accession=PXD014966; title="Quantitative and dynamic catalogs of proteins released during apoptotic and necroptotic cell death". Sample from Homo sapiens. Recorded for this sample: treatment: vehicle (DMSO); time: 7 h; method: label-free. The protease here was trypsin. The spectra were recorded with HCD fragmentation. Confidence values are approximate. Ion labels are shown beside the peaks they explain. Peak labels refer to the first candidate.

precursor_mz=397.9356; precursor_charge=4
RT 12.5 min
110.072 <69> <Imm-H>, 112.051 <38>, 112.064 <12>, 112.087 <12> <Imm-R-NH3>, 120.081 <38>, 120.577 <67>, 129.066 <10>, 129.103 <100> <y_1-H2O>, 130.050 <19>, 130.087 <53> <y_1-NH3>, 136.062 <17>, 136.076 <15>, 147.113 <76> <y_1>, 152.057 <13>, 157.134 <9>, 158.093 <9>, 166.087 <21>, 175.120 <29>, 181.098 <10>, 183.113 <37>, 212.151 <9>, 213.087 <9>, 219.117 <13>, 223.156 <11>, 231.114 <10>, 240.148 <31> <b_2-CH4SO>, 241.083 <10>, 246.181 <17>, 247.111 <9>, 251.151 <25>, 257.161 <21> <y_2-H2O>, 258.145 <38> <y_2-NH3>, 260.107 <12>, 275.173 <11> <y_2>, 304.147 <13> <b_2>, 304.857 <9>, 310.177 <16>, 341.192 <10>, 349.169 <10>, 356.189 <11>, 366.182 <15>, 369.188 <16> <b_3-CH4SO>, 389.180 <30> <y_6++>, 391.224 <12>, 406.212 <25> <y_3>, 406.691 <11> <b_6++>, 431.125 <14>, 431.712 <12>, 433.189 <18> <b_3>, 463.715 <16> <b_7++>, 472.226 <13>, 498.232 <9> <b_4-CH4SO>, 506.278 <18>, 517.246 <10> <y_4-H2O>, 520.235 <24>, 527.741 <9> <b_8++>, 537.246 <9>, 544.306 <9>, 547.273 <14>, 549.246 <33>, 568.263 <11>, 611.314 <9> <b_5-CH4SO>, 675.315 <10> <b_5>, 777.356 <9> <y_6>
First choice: RM(+15.99)EELHNQEMQK [secure]
Chemical formula: C63H105N21O23S2
Theoretical neutral mass: 1587.7134 Da
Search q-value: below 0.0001
Protein: Splicing factor, proline- and glutamine-rich (SFPQ, P23246)
Species: Homo sapiens
Neutral mass: 1587.713 Da